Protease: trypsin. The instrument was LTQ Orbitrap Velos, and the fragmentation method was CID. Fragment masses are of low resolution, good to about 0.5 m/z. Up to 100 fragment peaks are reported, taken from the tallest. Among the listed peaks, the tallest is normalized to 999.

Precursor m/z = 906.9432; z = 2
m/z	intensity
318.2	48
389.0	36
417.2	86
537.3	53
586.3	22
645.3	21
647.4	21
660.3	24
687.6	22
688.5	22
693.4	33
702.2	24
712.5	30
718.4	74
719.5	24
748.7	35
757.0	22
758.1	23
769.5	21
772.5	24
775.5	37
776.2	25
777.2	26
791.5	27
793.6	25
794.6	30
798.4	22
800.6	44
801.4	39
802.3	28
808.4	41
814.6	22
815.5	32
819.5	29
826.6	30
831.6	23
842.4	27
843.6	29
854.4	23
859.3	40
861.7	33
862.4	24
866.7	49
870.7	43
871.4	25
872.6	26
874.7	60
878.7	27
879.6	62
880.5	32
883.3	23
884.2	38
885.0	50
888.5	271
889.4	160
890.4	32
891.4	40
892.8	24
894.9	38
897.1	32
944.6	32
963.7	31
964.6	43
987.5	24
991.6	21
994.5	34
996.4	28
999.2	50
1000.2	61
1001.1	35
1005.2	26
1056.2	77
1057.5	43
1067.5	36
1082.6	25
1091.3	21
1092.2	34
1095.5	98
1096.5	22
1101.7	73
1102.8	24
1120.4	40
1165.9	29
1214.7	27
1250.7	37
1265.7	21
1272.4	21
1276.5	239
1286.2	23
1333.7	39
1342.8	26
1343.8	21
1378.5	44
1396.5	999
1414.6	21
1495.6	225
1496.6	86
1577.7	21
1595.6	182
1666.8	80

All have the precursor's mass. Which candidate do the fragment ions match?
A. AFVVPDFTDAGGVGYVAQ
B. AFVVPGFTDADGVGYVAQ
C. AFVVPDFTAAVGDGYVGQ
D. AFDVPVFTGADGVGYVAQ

B, peptide AFVVPGFTDADGVGYVAQ. Matched b and y ions by option: 13 for A, 18 for B, 7 for C and 12 for D.

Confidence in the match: 0.99
Identified fragments:
- 318.2: b3
- 417.2: b4
- 537.3: y5
- 693.4: y7
- 718.4: b7
- 719.5: b7 isotope
- 808.4: y8
- 819.5: b8
- 987.5: b10-H2O
- 994.5: y10
- 1095.5: y11
- 1096.5: y11 isotope
- 1120.4: b11
- 1276.5: b13
- 1333.7: b14
- 1378.5: y14-H2O
- 1396.5: y14
- 1495.6: y15
- 1595.6: b16
- 1666.8: b17